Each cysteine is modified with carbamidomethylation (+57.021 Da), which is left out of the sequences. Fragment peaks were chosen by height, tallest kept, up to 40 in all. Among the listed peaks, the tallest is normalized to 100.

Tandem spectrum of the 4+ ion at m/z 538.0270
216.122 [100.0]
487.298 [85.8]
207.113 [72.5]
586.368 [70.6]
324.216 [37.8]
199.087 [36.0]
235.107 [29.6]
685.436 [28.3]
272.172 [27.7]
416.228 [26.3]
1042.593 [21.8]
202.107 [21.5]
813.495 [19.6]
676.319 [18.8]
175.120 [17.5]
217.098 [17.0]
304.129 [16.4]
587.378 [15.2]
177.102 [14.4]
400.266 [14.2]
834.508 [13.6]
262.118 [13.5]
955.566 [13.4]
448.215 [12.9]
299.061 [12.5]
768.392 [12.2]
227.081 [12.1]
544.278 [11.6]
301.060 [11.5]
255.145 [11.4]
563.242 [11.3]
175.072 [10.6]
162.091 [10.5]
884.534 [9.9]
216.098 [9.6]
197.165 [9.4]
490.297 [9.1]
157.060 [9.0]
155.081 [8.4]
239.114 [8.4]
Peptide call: GGFSSFSQATHSAAGAVVSKPR, near certain
Chemical formula: C93H145N29O30
Calculated mass: 2148.0712 Da
Intensity explained: 37%
Bonds covered: 11 of 21
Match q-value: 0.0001
From protein: Transmembrane and coiled-coil domains protein 1 (Tmcc1, Q69ZZ6)
Residues: 345-366
Organism: Mus musculus
Measured neutral mass: 2148.079 Da
Stretches of unproven order: G1-F3, S4-H11, G15-A16
Labelled peaks:
  175.120 y1
  272.172 y2
  400.266 y3
  487.298 y4
  586.368 y5
  685.436 y6
  813.495 y8
  884.534 y9
  955.566 y10
  1042.593 y11
  262.118 b3
  255.145 y2-NH3

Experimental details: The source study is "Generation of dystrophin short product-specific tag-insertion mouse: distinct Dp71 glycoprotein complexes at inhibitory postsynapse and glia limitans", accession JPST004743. The analysed material came from Mus musculus. Digestion was done with trypsin. Mass spectrometer: Q Exactive. Fragmentation method: HCD.